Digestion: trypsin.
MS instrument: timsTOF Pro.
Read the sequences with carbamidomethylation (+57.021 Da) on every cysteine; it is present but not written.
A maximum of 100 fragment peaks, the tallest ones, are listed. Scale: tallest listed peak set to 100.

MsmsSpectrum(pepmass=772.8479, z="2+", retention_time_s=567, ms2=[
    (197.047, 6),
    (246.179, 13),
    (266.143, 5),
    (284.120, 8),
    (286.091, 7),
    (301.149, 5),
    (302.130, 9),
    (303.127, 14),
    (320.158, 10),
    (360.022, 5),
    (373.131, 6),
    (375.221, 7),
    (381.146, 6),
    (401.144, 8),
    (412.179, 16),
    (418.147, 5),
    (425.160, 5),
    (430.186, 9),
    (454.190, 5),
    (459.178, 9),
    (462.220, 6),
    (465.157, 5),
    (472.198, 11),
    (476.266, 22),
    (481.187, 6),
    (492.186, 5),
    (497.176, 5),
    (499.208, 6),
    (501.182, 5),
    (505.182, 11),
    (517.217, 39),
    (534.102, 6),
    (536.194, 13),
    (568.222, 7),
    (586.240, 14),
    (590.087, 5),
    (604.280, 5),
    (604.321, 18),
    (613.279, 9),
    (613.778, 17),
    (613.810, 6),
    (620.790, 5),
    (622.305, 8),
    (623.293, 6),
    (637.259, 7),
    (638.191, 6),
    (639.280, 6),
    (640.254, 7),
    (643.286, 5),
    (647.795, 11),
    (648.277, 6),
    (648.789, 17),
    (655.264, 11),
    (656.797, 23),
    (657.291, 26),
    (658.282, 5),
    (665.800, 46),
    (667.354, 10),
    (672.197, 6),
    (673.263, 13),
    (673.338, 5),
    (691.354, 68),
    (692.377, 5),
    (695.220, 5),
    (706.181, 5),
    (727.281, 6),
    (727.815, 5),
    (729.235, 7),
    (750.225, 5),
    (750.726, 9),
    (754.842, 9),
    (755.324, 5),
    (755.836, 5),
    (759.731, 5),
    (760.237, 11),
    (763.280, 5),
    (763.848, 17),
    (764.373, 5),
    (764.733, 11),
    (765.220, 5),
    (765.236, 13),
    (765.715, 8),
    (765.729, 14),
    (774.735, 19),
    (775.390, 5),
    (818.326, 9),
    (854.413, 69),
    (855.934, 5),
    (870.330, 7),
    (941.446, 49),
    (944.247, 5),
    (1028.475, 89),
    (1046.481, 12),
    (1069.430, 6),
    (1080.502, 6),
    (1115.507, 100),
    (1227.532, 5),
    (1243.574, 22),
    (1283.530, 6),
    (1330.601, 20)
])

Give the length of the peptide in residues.
Its length is 14 residues.

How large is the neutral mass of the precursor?
1543.681 Da, which is the difference m/z − 1.00728 multiplied by 2.

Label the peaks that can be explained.
246.18 is y2 | 284.12 is b3-H2O | 302.13 is b3 | 303.13 is internal-SQS | 375.22 is y3 | 412.18 is b4-H2O | 425.16 is internal-SSSY | 430.19 is b4 | 462.22 is y8-H2O 2+ | 476.27 is y4 | 499.21 is b5-H2O | 517.22 is b5 | 586.24 is b6-H2O | 604.32 is y5 | 613.28 is y11-H2O 2+ | 613.78 is y11-NH3 2+ | 656.80 is y12-H2O 2+ | 657.29 is y12-NH3 2+ | 665.80 is y12 2+ | 673.26 is b7-H2O | 673.34 is y6-H2O | 691.35 is y6 | 763.85 is precursor-H2O 2+ | 854.41 is y7 | 941.45 is y8 | 1028.48 is y9 | 1069.43 is b10 | 1115.51 is y10 | 1243.57 is y11 | 1330.60 is y12

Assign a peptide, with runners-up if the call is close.
1) DVSQSSSYSQTEVK 99%

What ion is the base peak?
m/z 1115.507: y10, the last 10 residues (SSSYSQTEVK), charge 1+.

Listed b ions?
b3, b4, b5 and b10.

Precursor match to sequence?
The calculated m/z comes out at 772.8574, for an error of -12.3 ppm.

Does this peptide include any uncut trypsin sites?
No, none.